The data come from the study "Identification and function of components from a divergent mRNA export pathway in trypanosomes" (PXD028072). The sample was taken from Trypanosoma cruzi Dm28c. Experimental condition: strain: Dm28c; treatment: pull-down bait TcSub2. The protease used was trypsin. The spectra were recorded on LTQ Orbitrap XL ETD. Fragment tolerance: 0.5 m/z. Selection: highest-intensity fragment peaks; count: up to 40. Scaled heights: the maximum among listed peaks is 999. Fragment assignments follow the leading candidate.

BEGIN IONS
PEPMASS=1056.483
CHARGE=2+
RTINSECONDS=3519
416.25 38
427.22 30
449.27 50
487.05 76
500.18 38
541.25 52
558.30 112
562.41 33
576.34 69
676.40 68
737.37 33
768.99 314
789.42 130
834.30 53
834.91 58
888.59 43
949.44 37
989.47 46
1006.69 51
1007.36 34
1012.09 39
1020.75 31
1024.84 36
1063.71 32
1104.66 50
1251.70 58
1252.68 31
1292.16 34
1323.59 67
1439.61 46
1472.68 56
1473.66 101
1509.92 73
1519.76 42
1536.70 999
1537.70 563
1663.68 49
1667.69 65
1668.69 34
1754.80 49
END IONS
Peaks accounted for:
449.27  y4
562.41  y5
676.40  y6
789.42  y7
888.59  y8
989.47  y9
1104.66  y10
1251.70  y11
1439.61  y13
1536.70  y14
768.99  y14^2+
1667.69  y15
1754.80  y16
576.34  b7
1323.59  b14
1663.68  b17
1519.76  y14-NH3
427.22  b6-H2O
558.30  b7-H2O
1252.68  y11 isotope
1537.70  y14 isotope
1668.69  y15 isotope
Call: SGAAASMPGMM[+15.9949]DTVLNLGMNK - 0.90 / SGAAASMPGM[+15.9949]MDTVLNLGMNK - 0.05
Too few site-determining ions to place the modification firmly.
Mods: oxidation on M11 | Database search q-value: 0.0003 | Measured neutral mass: 2110.951 Da